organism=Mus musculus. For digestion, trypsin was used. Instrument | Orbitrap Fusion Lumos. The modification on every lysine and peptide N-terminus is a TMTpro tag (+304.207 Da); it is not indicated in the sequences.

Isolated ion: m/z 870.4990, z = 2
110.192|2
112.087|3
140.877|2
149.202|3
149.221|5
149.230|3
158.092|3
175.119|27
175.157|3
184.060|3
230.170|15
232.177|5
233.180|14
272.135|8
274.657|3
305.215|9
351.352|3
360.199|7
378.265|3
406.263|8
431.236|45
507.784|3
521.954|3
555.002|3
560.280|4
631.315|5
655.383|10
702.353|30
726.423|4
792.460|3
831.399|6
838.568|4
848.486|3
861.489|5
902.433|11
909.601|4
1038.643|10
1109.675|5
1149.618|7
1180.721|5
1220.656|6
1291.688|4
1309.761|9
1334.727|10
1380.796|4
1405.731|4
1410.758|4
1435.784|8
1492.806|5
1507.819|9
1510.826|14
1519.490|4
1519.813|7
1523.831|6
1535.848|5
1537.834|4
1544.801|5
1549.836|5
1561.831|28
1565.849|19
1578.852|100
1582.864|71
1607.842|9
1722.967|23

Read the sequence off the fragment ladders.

The precursor's neutral mass is 1738.983 Da, given m/z 870.4990 and charge 2+.

y-ion series, C-terminus onward, starting at 19.018 (water plus a proton):
y1 175.119: +156.101 = R
y3 360.199: +185.080 = a gap that fits A + N, or G + Q (order open)
y4 431.236: +71.037 = A
y5 560.280: +129.044 = E
y6 631.315: +71.035 = A
y7 702.353: +71.038 = A
y8 831.399: +129.046 = E
y9 902.433: +71.034 = A
y10 1334.727: +432.294 = K(+304.21)
MH+ - last y ion: 405.26 = T with the terminal +304.21

Here is the b series, read from the N-terminus and starting from a proton (1.007):
b1 406.263: +405.256 = T with the terminal +304.21
b2 838.568: +432.305 = K(+304.21)
b3 909.601: +71.033 = A
b4 1038.643: +129.042 = E
b5 1109.675: +71.032 = A
b6 1180.721: +71.046 = A
b7 1309.761: +129.040 = E
b8 1380.796: +71.035 = A
Gap between the last b ion and the whole peptide (MH+, less water): 341.18 = residues not identified by this step

Partial sequence: TKAEAAEA{185.080}R.

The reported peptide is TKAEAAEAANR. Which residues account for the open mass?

185.080 = AN (calculated 185.080)
Peptide mass: 1738.982 Da (calculated).

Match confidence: almost certain
Identified fragments: immonium R-NH3 (112.087) | y1-NH3 (158.092) | y1 (175.119) | y2-NH3 (272.135) | cleaved tag (305.215) | y3 (360.199) | a1 (378.265) | b1 (406.263) | y4 (431.236) | y5 (560.280) | y6 (631.315) | b7²⁺ (655.383) | y7 (702.353) | b9²⁺ (726.423) | y8 (831.399) | b2 (838.568) | parent-H2O²⁺ (861.489) | y9 (902.433) | b3 (909.601) | b4 (1038.643) | b5 (1109.675) | b6 (1180.721) | b7 (1309.761) | y10 (1334.727) | b8 (1380.796)